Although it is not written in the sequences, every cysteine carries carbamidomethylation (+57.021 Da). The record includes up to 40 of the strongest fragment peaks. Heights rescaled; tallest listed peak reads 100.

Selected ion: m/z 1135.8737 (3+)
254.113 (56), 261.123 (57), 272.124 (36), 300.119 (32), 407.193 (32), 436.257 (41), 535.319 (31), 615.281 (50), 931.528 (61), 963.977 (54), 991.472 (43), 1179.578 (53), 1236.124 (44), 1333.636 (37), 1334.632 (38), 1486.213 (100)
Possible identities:
1. SSPYPSDMALMVEAPIFHVN[Deamidated]GDDPEAVVFAAK [0.55]
Measured neutral mass: 3404.599 Da
Matched peaks: 254.11 -> b3-H2O, 261.12 -> internal-PY, 272.12 -> b3, 300.12 -> internal-PSD, 436.26 -> y4, 535.32 -> y5, 615.28 -> internal-PSDMAL, 931.53 -> y9, 963.98 -> y18++, 1333.64 -> y13, 1334.63 -> y13 isotope, 1486.21 -> y28++

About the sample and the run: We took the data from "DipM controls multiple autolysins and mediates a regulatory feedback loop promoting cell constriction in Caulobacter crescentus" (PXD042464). The sample was sourced from Caulobacter vibrioides. Sample conditions: strain: NA1000 derivative; material: cells; extract: anti-FLAG co-immunoprecipitation after formaldehyde crosslinking. Enzyme used for proteolysis: trypsin. Instrument used: Q Exactive Plus. Fragmentation used: HCD.